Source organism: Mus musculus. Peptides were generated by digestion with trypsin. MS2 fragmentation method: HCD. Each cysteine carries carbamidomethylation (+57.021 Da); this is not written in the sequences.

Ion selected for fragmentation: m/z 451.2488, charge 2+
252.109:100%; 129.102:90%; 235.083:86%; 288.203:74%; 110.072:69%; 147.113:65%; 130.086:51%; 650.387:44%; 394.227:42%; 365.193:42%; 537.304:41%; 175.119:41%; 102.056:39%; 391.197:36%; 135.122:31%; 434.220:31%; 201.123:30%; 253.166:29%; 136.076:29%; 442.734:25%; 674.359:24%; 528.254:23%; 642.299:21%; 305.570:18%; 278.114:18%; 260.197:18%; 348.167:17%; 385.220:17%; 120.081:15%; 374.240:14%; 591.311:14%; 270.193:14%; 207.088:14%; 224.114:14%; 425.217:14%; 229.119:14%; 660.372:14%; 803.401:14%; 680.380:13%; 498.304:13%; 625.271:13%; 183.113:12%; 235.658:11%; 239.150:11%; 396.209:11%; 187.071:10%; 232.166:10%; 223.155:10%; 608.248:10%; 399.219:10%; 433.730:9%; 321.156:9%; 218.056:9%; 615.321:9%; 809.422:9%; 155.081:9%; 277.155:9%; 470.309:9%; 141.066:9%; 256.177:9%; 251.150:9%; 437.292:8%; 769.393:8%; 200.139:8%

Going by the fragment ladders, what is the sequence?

Precursor: m/z 451.2488; charge: 2+; neutral mass: 900.483 Da.

y-ion ladder, read starting at the C-terminus, from H2O plus a proton (19.018):
y1 147.113: +128.095 = K
y2 260.197: +113.084 = L/I
y3 374.240: +114.043 = N
y4 537.304: +163.064 = Y
y5 650.387: +113.083 = L/I
From the final y ion to the whole peptide (MH+): 251.10 = perhaps H + N (order unknown)

b fragments, read from the N-terminus, starting with one proton (1.007):
b2 252.109: +251.102 = perhaps H + N (order unknown)
b3 365.193: +113.084 = L/I
b4 528.254: +163.061 = Y
b5 642.299: +114.045 = N
The whole peptide (MH+ - H2O) lies 241.18 above the last b ion, matching perhaps K + L/I (order unknown)

These steps get as far as [251.102]LYNLK, leaving the gaps open. Each L may be isoleucine.

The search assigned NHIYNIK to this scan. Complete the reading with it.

251.102 = NH (calculated 251.102)
The peptide's calculated mass is 900.482 Da.

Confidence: almost certain, 99%
Peaks accounted for:
252.109: b2
129.102: y1-H2O
235.083: b2-NH3
110.072: immonium H
147.113: y1
130.086: y1-NH3
650.387: y5
394.227: y6++
365.193: b3
537.304: y4
391.197: int IYN
136.076: immonium Y
442.734: prec-NH3++
528.254: b4
642.299: b5
278.114: int YN
260.197: y2
348.167: b3-NH3
374.240: y3
224.114: a2
625.271: b5-NH3
223.155: int HI-CO
277.155: int IY
251.150: int HI